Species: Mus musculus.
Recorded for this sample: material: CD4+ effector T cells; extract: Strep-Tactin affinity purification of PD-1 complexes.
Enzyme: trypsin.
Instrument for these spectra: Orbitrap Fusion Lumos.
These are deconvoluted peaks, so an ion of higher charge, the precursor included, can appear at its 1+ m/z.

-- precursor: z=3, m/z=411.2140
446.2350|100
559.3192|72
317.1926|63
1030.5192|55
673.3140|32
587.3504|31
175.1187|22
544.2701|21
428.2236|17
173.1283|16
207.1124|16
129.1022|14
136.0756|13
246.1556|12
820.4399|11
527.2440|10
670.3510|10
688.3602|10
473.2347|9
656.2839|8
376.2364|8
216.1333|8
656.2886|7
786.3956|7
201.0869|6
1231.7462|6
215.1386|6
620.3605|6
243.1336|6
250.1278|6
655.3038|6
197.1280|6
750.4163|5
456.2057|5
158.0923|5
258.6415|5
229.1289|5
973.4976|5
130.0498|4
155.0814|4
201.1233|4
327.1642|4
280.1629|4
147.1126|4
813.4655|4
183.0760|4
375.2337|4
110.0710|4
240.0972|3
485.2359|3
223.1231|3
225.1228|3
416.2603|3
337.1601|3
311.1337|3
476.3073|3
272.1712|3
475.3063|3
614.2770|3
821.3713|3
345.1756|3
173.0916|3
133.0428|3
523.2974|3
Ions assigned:
158.0923	y1-NH3
173.0916	b3 2+
175.1187	y1
183.0760	AE-H2O internal
201.0869	AE internal
215.1386	EL-CO internal
216.1333	b2
225.1228	EL-H2O internal
229.1289	y2-NH3
243.1336	EL internal
246.1556	y2
280.1629	y5 2+
317.1926	y3
327.1642	b3-H2O
337.1601	b6 2+
345.1756	b3
428.2236	y4-H2O
446.2350	y4
456.2057	b4-NH3
473.2347	b4
527.2440	b5-NH3
544.2701	b5
559.3192	y5
655.3038	b6-H2O
656.2886	b6-NH3
670.3510	y6-H2O
673.3140	b6
688.3602	y6
786.3956	b7
Interpretation: SKEQAELEAAR (95%)
PTMs: none; Formula: C50H86N16O20; Theoretical neutral mass: 1230.6204 Da; Matched intensity: 63%; Backbone bonds with an ion: 9 of 10; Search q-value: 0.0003; Source protein: Plectin (Plec, Q9QXS1); Taxon: Mus musculus